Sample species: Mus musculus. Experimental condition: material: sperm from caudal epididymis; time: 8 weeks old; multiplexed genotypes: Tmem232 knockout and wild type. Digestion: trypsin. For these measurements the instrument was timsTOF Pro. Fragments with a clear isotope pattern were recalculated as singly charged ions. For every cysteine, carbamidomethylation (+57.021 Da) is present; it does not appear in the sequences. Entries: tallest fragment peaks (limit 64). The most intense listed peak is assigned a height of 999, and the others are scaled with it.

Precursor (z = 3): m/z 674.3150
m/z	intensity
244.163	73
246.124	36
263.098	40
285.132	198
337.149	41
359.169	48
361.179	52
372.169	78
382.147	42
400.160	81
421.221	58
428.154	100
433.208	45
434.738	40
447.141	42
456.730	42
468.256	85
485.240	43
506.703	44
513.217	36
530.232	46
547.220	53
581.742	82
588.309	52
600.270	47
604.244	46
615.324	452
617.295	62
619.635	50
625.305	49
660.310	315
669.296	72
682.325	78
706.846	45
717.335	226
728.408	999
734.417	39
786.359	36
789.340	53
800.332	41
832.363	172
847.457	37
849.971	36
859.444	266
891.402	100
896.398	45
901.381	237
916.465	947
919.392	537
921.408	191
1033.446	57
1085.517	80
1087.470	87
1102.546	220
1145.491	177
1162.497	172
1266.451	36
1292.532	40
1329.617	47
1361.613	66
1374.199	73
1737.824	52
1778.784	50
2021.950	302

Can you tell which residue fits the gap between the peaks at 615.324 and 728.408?
A difference of 113.084 is observed; it matches leucine or isoleucine (L/I), residue mass 113.084.

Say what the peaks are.
m/z 728.408: y6
m/z 916.465: y8
m/z 919.392: b8
m/z 615.324: y5
m/z 660.310: b5
m/z 859.444: y7
m/z 901.381: b8-H2O
m/z 717.335: b6
m/z 1102.546: y9
m/z 285.132: b2
m/z 1145.491: b10-NH3
m/z 832.363: b7
m/z 1162.497: b10
m/z 1087.470: b9-H2O
m/z 468.256: y4
m/z 581.742: b10 2+
m/z 400.160: b3
m/z 1085.517: y9-NH3
m/z 372.169: a3
m/z 244.163: y2
m/z 1361.613: y12
m/z 421.221: y7-H2O 2+
m/z 547.220: b4
m/z 359.169: b6 2+
m/z 433.208: internal DFLG
m/z 382.147: b3-H2O

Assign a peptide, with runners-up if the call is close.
{"FHDFLGN[Deamidated]SWGMLFSHPK": 0.98}

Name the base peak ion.
The peak at m/z 728.408 belongs to y6, i.e. the last 6 residues (LFSHPK), charge 1+.